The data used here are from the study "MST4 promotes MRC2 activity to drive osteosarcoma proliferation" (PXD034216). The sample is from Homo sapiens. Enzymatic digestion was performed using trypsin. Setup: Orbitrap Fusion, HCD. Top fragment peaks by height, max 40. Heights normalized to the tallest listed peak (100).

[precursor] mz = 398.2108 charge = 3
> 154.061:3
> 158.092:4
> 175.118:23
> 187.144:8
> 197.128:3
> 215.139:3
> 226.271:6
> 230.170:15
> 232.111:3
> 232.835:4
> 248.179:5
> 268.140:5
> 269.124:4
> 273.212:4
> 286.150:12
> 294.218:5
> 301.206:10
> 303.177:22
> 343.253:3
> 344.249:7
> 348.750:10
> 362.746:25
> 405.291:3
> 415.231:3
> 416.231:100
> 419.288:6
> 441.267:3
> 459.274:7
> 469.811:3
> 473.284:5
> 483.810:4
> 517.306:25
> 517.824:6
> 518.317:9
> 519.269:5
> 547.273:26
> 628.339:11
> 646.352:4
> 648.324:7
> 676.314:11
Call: [TMT6plex]-ADMETLQR
Chance of being right: 0.99
Cleavages seen: 6 of 7
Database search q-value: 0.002
Protein match: Threonine--tRNA ligase 1, cytoplasmic (TARS1, P26639)
Precursor neutral mass: 1191.611 Da
Peak annotations: 158.092 y1-NH3, 175.118 y1, 187.144 int TL-CO, 197.128 int TL-H2O, 215.139 int TL, 230.170 whole tag, 273.212 a1, 286.150 y2-NH3, 301.206 b1, 303.177 y2, 416.231 b2, 517.306 y4, 547.273 b3, 628.339 y5-H2O, 646.352 y5, 648.324 a4, 676.314 b4